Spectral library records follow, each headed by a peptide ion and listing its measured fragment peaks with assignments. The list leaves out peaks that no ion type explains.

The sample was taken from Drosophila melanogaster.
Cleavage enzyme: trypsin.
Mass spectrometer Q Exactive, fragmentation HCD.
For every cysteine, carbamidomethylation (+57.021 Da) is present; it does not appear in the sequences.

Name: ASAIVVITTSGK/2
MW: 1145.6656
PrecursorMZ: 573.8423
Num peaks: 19
129.102 100 y1-H2O
130.086 39 y1-NH3
131.081 20 a2
141.066 30 b2-H2O
147.113 56 y1
159.077 15 b2
186.124 19 y2-H2O
204.135 32 y2
212.103 97 b3-H2O
230.113 34 b3
284.195 15 int. AIV
291.166 40 y3
315.203 25 a4
343.198 22 b4
392.213 33 y4
493.261 42 y5
606.348 26 y6
705.409 33 y7
804.486 28 y8
How sure: firm, 99%